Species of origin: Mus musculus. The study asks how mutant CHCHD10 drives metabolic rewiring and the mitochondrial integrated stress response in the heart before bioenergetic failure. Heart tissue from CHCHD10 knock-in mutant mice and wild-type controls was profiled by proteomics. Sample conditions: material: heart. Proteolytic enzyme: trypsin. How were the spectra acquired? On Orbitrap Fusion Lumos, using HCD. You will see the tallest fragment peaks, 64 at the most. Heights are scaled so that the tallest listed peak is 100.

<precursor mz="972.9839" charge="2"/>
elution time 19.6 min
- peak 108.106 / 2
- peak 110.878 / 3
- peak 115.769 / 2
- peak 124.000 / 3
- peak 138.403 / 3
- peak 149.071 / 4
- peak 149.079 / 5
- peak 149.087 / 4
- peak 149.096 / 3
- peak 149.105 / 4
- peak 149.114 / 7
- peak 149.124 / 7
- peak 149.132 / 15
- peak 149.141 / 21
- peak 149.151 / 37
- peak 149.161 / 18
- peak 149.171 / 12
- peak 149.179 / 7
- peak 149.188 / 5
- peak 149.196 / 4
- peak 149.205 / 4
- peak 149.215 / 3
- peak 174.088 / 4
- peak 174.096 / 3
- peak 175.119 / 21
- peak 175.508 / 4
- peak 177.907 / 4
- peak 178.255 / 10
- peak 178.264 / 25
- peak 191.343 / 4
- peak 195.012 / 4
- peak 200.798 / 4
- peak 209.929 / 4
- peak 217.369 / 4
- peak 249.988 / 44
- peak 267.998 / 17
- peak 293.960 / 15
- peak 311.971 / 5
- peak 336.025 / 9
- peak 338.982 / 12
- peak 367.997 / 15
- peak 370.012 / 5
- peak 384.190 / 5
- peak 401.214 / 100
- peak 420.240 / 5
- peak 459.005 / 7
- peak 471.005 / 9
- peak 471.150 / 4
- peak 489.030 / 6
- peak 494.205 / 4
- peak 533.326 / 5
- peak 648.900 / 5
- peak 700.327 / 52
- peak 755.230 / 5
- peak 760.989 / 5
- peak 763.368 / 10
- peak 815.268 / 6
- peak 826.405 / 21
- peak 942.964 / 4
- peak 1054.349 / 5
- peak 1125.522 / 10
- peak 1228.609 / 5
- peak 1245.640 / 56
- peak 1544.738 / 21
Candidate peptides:
1) (tmtpro)-DLPNRTEDPSDPER (confidence 0.90)
PTMs: a TMTpro tag on the N-terminus; Molecular formula: C74[13C]7H130N22[15N]2O31; Error: +1.2 ppm; Explained intensity: 38%; Bonds covered: 5 of 13; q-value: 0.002; Source protein: Ryanodine receptor 2 (Ryr2, E9Q401); Residues: 3532-3545; Species: Mus musculus
Peak assignments:
175.119 → y1+
384.190 → y3-NH3+
401.214 → y3+
420.240 → b1+
533.326 → b2+
700.327 → y6+
763.368 → y13++
1228.609 → b8-NH3+
1245.640 → b8+
1544.738 → b11+